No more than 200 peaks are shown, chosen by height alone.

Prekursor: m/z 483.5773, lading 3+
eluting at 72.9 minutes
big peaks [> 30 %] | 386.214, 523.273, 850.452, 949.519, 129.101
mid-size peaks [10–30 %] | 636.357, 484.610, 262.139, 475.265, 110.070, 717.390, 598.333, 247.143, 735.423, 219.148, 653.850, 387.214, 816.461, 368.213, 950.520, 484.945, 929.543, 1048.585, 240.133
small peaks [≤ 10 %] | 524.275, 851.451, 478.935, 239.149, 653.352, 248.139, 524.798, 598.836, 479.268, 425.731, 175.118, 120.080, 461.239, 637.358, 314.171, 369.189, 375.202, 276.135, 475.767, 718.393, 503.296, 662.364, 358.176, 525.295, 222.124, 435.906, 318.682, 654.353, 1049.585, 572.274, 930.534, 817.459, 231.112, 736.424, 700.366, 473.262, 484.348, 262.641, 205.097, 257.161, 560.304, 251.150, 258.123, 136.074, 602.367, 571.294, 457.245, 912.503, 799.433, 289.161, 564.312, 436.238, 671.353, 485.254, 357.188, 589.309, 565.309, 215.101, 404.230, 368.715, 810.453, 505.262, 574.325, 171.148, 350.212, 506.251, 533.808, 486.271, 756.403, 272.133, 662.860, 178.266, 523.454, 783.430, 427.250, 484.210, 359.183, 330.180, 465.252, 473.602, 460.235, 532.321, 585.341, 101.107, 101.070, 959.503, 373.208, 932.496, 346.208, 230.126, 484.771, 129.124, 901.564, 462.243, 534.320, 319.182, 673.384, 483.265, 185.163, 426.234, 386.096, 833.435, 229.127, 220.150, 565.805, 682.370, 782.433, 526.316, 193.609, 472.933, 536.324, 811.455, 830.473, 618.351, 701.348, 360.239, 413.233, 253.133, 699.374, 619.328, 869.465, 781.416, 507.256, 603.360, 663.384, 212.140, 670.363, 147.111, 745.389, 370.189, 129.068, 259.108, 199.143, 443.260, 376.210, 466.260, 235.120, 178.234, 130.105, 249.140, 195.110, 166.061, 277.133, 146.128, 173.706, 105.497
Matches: no reliable match

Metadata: Experimental condition: organism: Saccharomyces cerevisiae. The digesting enzyme was trypsin. The method of fragmentation was HCD.